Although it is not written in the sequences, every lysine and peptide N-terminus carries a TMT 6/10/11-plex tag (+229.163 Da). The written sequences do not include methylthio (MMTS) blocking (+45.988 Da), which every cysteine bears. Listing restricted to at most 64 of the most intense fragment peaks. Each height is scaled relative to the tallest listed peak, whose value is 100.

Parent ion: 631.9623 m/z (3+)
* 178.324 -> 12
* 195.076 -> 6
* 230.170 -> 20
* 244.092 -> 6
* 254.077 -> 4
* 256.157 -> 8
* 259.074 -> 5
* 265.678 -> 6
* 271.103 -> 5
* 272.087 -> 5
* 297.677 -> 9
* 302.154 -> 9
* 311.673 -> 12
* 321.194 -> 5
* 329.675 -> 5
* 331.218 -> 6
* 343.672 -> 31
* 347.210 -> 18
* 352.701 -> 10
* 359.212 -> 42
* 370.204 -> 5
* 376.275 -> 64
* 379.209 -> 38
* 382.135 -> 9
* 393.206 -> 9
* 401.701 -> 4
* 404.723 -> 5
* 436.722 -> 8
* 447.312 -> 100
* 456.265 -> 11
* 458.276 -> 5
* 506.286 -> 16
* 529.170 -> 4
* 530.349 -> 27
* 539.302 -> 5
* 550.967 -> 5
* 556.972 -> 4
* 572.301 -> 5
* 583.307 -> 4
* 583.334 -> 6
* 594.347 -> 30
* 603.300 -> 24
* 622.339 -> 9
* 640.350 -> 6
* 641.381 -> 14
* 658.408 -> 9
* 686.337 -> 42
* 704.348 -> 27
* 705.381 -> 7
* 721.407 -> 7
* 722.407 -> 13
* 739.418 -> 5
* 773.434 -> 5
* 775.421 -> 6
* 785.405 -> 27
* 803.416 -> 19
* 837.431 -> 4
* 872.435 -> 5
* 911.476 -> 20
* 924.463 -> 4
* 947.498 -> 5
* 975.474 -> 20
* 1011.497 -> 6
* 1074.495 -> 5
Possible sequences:
1) EPM(+15.99)TVS(+79.97)SDQM(+15.99)AK (very likely, 85%)
2) EPM(+15.99)T(+79.97)VSSDQM(+15.99)AK (long shot, 15%)
The site of the modification is ambiguous.
Formula: C69[13C]8H131N16[15N]2O30PS2 | Cleavages seen: 11 of 11 | Protein: Carbonic anhydrase 3 (Ca3, P16015)
Peaks accounted for (first sequence):
- 230.170: cleaved tag
- 244.092: int(DQ)
- 265.678: y3-CH4SO++
- 297.677: y3++
- 331.218: a1
- 359.212: b1
- 376.275: y1
- 447.312: y2
- 456.265: b2
- 530.349: y3-CH4SO
- 539.302: b3-CH4SO
- 594.347: y3
- 603.300: b3
- 640.350: b4-CH4SO
- 658.408: y4-CH4SO
- 686.337: b4-H2O
- 704.348: b4
- 705.381: y4-NH3
- 722.407: y4
- 739.418: b5-CH4SO
- 773.434: y5-CH4SO
- 775.421: a5
- 785.405: b5-H2O
- 803.416: b5
- 837.431: y5
- 872.435: b6-H3PO4
- 924.463: y6
- 1074.495: b8-H3PO4

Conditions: The analysed material came from Mus musculus. Experimental condition: strain: C57BL/6J; material: quadriceps muscle; extract: TiO2 phosphopeptide enrichment (acetyl-lysine flow-through); sex: female; mixed groups: young, aged, aged + Corylin, pooled reference. Protease: trypsin. MS instrument: Orbitrap Fusion Lumos.